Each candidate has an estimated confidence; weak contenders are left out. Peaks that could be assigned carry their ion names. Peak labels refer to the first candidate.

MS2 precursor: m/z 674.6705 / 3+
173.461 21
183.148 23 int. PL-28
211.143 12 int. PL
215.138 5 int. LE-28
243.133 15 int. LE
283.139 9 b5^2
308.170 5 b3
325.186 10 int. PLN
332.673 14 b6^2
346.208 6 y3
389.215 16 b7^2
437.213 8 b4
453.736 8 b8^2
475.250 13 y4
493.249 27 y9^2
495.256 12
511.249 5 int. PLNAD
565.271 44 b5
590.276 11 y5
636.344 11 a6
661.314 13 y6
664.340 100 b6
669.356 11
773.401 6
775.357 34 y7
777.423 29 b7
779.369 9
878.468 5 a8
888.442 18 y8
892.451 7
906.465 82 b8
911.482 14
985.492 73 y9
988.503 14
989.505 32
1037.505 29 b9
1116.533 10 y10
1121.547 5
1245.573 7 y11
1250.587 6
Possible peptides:
  HGLEQVIEMPLNADEQAK [99%]
Mods: none
Chemical formula: C86H140N24O30S
Calculated monoisotopic mass: 2020.9888 Da
Precursor mass error: +0.4 ppm
Intensity explained: 82%
Bonds covered: 13 of 17
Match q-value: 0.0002
Observed mass: 2020.990 Da
Residues whose order the peaks leave open: H1-L3, Q16-K18

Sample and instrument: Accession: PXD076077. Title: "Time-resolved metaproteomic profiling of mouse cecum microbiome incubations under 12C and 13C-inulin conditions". The digestion used trypsin. Tandem mass spectra were obtained on Orbitrap Fusion by means of HCD fragmentation.